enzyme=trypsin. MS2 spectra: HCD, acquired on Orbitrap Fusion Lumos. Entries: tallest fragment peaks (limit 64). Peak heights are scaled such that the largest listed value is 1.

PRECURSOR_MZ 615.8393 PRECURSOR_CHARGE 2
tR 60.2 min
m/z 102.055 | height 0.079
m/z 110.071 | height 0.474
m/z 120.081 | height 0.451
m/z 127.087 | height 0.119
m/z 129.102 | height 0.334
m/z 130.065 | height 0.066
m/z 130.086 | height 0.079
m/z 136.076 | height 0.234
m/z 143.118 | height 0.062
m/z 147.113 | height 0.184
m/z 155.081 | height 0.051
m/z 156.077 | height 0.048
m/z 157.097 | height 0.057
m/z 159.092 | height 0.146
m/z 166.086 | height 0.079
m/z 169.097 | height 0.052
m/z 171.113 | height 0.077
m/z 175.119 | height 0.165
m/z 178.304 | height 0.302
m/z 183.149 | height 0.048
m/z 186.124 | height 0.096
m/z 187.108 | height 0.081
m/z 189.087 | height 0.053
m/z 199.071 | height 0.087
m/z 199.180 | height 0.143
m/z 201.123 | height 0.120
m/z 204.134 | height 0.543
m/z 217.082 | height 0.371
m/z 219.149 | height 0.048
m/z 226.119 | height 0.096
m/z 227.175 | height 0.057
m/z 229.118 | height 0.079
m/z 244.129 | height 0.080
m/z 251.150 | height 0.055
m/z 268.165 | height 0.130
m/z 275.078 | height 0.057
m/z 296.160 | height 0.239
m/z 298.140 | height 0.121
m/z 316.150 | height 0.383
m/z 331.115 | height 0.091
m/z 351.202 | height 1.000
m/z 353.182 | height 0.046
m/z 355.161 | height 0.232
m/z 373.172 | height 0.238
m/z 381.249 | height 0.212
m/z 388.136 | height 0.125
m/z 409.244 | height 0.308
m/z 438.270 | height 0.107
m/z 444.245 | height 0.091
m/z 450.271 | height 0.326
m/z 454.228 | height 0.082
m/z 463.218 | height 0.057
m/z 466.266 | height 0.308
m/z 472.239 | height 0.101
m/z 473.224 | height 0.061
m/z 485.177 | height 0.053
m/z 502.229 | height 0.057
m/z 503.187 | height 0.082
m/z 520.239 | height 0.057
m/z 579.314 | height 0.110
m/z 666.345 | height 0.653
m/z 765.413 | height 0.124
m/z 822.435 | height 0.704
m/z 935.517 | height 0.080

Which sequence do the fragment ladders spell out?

The precursor appears at m/z 615.8393 with charge 2+; its neutral mass is 1229.664 Da.

y series (read from the C-terminus; start 19.018, water plus a proton):
y1 147.113: +128.095 = K
y2 204.134: +57.021 = G
y3 351.202: +147.068 = F
y4 450.271: +99.069 = V
y5 579.314: +129.043 = E
y6 666.345: +87.031 = S
y7 765.413: +99.068 = V
y8 822.435: +57.022 = G
y9 935.517: +113.082 = L/I
Difference between MH+ and the last y ion: 295.15 = a gap, not read here

b series, read from the N-terminus, beginning at a proton (1.007):
b(n) 296.160: +295.153 = a gap, not read here
b(n) 409.244: +113.084 = L/I
b(n) 466.266: +57.022 = G

That gives [gap 295.153]LGVSEVFGK; these steps do not settle the rest. Any L could be I.

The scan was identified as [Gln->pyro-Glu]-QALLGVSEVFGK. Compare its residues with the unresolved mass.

The gap of 295.153 is [Gln->pyro-Glu]-QAL, calculated 295.153.
The whole peptide comes to 1229.666 Da, against 1229.664 measured.

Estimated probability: 99%
Identified fragments: y3 351.20 | y8 822.44 | y6 666.35 | y2 204.13 | immonium F 120.08 | internal-VSE 316.15 | internal-SE 217.08 | y1-H2O 129.10 | y4 450.27 | b4 409.24 | b5 466.27 | b3 296.16 | internal-GVSE 373.17 | a4 381.25 | y1 147.11 | internal-LL-CO 199.18 | a3 268.17 | y7 765.41 | internal-VSE-H2O 298.14 | internal-EV-CO 201.12 | y5 579.31 | a5 438.27 | y2-H2O 186.12 | internal-GVS-H2O 226.12 | internal-SE-H2O 199.07 | y2-NH3 187.11 | y9 935.52 | internal-GVS 244.13 | internal-EV 229.12 | y1-NH3 130.09 | immonium E 102.06 | internal-LG 171.11 | internal-LG-CO 143.12 | internal-GV 157.10 | internal-SEVF 463.22 | internal-LL 227.18 | internal-SE-CO 189.09 | a2 155.08